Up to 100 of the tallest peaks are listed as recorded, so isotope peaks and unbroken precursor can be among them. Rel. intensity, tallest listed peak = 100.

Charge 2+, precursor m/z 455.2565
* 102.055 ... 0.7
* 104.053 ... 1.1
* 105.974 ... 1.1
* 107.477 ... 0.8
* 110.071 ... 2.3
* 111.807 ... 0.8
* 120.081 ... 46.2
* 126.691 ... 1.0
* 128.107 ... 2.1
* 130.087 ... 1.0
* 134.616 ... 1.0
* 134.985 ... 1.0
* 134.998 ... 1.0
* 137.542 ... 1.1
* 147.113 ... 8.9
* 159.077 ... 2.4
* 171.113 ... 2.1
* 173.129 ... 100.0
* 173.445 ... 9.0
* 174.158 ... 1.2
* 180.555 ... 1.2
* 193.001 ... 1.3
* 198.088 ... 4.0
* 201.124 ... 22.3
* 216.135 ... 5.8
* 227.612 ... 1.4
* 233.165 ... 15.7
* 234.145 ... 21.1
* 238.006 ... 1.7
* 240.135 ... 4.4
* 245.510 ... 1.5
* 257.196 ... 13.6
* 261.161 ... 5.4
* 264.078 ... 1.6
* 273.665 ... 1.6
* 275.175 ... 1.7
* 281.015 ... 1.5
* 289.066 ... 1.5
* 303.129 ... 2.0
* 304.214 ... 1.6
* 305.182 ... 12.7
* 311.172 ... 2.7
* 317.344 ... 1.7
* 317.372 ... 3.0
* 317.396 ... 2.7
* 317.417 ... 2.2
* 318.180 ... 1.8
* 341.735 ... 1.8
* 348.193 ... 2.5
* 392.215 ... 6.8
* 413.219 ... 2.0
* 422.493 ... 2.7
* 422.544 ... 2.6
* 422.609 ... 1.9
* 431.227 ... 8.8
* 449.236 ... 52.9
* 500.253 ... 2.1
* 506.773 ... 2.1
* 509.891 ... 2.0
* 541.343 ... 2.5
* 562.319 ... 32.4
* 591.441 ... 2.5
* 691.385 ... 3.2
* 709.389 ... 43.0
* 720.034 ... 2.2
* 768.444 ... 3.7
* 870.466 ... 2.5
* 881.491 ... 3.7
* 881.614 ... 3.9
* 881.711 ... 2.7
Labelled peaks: 120.081 (imm. F) | 130.087 (y1-NH3+) | 147.113 (y1+) | 159.077 (internal-SA) | 171.113 (internal-LG) | 173.129 (a2+) | 201.124 (b2+) | 216.135 (y2-H2O+) | 233.165 (internal-LF-CO) | 234.145 (y2+) | 261.161 (internal-LF) | 303.129 (internal-GSAS) | 305.182 (y3+) | 318.180 (internal-FLG) | 348.193 (b3+) | 392.215 (y4+) | 431.227 (y5-H2O+) | 449.236 (y5+) | 562.319 (y6+) | 691.385 (y7-H2O+) | 709.389 (y7+)
Rank 1: SLFLGSASK
Conf.: 99%
Other possibilities: none in contention
Mods: none | Calculated monoisotopic mass: 908.4967 Da | Error: +1.9 ppm | Backbone bonds with an ion: 7 of 8 | Protein: Microtubule-associated tumor suppressor 1 (MTUS1, Q9ULD2) | Location: 694-702 | Organism: Homo sapiens | Neutral mass: 908.498 Da

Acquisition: Source species: Homo sapiens. Digestion protocol: none (no protease). Instrument used: Orbitrap Fusion.